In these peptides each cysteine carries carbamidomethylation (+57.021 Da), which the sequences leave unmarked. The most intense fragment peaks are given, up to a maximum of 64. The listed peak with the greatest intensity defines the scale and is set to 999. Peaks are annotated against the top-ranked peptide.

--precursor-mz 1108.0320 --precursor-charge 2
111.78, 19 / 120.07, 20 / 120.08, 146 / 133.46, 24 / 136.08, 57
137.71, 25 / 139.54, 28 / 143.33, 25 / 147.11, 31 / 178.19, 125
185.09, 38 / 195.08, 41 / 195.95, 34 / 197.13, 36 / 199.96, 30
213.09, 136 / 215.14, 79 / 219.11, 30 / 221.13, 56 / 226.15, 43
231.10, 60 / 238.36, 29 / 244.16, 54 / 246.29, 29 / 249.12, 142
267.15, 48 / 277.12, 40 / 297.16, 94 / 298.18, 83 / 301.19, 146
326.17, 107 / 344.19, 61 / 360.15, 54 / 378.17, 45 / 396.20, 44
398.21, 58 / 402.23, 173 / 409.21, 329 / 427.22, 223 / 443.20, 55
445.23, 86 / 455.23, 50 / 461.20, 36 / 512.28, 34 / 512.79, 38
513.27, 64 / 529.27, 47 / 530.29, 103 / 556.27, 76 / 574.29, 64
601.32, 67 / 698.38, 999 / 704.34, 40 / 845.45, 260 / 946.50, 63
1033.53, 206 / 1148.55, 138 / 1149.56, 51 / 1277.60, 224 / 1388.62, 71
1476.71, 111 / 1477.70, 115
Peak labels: 147.11 (y1) | 244.16 (y2) | 301.19 (y3) | 402.23 (y4) | 530.29 (y5) | 601.32 (y6) | 698.38 (y7) | 845.45 (y8) | 946.50 (y9) | 1033.53 (y10) | 1148.55 (y11) | 1277.60 (y12) | 1476.71 (y14) | 231.10 (b2) | 344.19 (b3) | 445.23 (b4) | 226.15 (y2-H2O) | 512.28 (y5-H2O) | 513.27 (y5-NH3) | 1388.62 (y13-NH3) | 213.09 (b2-H2O) | 326.17 (b3-H2O) | 427.22 (b4-H2O) | 574.29 (b5-H2O) | 197.13 (internal TI-H2O) | 215.14 (internal TI) | 219.11 (internal FA) | 221.13 (internal TF-CO) | 249.12 (internal TF) | 297.16 (internal PAQ) | 455.23 (internal PAQTG) | 120.08 (F immonium)
Plausible peptides:
#1 ETITFFAQEDSTFPAQTGPK	high, 99%
Precursor error: +0.6 ppm
Explained intensity: 71%
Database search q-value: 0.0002

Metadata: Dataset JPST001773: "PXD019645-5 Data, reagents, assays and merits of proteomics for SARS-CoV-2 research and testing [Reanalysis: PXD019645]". Enzymatic digestion was performed using trypsin. Spectra were acquired on Orbitrap Fusion Lumos.